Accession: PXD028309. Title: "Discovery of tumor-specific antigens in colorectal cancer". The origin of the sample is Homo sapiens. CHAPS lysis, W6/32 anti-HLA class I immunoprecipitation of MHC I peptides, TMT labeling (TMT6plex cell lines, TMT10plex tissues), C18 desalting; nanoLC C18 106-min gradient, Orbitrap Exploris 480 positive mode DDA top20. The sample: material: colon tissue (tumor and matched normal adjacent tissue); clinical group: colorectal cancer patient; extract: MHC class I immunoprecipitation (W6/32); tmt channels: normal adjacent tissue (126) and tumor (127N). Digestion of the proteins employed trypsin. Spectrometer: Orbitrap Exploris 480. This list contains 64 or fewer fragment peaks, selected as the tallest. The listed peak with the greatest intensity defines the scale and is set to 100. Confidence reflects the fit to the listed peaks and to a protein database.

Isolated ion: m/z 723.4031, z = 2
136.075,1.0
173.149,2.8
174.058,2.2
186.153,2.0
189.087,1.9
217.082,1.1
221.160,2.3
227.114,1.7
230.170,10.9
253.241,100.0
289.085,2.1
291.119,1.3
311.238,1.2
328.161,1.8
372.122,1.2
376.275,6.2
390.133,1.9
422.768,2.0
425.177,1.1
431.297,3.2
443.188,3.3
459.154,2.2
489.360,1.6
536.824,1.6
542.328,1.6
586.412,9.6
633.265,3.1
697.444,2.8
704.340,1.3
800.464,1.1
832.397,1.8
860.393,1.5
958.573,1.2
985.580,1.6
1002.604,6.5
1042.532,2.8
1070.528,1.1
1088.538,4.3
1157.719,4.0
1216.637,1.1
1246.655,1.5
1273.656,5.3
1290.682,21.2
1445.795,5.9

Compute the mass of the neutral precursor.
Mass (neutral) 1444.792 Da, computed as (m/z − 1.00728) × 2.

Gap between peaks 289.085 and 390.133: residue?
The spacing of 101.048 matches threonine (T), whose residue mass is 101.048.

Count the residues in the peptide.
10 amino acid residues.

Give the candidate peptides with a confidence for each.
1) (ac)-MDTSRVQPIK(tmt) (high)

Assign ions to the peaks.
- b1, 174.058
- cleaved tag, 230.170
- b2, 289.085
- b3-H2O, 372.122
- y1, 376.275
- b3, 390.133
- b4-H2O, 459.154
- y2, 489.360
- y3, 586.412
- b5, 633.265
- y4-NH3, 697.444
- a7, 832.397
- b7, 860.393
- a9, 1042.532
- b9, 1070.528
- y8, 1157.719
- precursor, 1445.795

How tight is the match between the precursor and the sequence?
Taking 723.4028 as the calculated m/z, the error equals +0.4 ppm.